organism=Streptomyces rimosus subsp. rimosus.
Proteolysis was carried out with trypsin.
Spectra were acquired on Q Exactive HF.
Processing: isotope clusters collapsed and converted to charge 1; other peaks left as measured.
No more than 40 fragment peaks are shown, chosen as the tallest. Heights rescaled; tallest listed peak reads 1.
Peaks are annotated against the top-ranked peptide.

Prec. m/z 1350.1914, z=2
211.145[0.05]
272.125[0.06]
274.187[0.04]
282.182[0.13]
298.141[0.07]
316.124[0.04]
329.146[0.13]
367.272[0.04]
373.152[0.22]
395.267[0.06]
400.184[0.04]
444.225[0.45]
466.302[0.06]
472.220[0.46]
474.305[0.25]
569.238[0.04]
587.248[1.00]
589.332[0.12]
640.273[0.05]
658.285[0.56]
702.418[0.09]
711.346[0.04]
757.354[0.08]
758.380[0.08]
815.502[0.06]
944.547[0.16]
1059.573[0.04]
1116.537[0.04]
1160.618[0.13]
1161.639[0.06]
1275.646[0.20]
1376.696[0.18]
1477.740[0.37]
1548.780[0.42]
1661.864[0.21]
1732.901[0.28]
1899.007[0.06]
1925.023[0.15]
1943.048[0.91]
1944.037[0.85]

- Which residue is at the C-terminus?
  That is arginine (R).

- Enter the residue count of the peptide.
  Number of residues: 26.

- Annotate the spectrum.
  * 274.19 = y2
* 474.31 = y4
* 589.33 = y5
* 702.42 = y6
* 815.50 = y7
* 944.55 = y8
* 1059.57 = y9
* 1160.62 = y10
* 1275.65 = y11
* 1376.70 = y12
* 1477.74 = y13
* 1548.78 = y14
* 1661.86 = y15
* 1732.90 = y16
* 1943.05 = y18
* 373.15 = b4
* 472.22 = b5
* 587.25 = b6
* 658.29 = b7
* 757.35 = b8
* 1925.02 = y18-H2O
* 569.24 = b6-H2O
* 640.27 = b7-H2O
* 444.23 = a5
* 211.15 = internal-PI
* 272.13 = internal-GVD
* 282.18 = internal-PIA
* 329.15 = internal-GGVD
* 395.27 = internal-PIAL
* 466.30 = internal-PIALA
* 1944.04 = y18 isotope

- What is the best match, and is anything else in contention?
  [Gln->pyro-Glu]-QFGGVDAVPIALATTDTDEIIDTVVR
Posterior probability: 99%

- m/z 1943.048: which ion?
  m/z 1943.048 is labelled y18, which refers to the last 18 residues (PIALATTDTDEIIDTVVR), charge 1+.

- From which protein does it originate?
  NAD-dependent malic enzyme (SRIMR7_13035, A0ABY3YYS3), residues 129 to 154.